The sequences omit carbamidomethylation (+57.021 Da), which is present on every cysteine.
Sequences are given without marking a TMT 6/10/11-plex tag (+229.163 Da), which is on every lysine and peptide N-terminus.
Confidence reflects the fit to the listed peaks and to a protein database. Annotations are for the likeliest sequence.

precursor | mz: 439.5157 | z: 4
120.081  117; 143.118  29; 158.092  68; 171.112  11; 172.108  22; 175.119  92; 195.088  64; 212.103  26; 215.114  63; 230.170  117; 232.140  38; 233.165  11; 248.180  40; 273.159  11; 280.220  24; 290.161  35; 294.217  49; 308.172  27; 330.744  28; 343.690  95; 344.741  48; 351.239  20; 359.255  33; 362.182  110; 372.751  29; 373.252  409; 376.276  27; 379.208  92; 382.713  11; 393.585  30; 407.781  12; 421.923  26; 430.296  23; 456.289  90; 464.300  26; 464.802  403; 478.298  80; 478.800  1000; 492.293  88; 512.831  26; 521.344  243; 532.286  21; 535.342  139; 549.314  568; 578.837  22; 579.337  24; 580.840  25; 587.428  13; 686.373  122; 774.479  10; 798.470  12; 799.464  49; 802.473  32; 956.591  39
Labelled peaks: 120.081 is imm F, 143.118 is int. GL-CO, 158.092 is y1-NH3, 171.112 is int. GL, 175.119 is y1, 195.088 is int. HG, 212.103 is int. PN, 215.114 is y2-NH3, 230.170 is tag ion, 232.140 is y2, 294.217 is b1++, 308.172 is int. LHG, 343.690 is y6++, 344.741 is b2++, 362.182 is y3-NH3, 373.252 is b3++, 379.208 is y3, 421.923 is b8+++, 478.800 is b5++, 492.293 is y4, 532.286 is y5-NH3, 535.342 is b6++, 549.314 is y5, 587.428 is b1, 686.373 is y6, 799.464 is y7, 956.591 is b5
Rank 1: KTGPNLHGLFGR [0.99]
Modified residues: only the fixed ones | Molecular formula: C74[13C]8H133N21[15N]2O19 | Precursor error: -1.2 ppm | Observed mass: 1754.034 Da | Order taken from the database: P4-N5

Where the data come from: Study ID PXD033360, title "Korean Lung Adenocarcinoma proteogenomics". Taxon: Homo sapiens. Sample conditions: material: lung tissue; clinical group: never-smoker lung adenocarcinoma without EGFR or ALK alteration; extract: tryptic peptides, high-pH reversed-phase fraction, global proteome; fraction: 2. Proteolysis was carried out with trypsin. Acquisition: HCD on Q Exactive.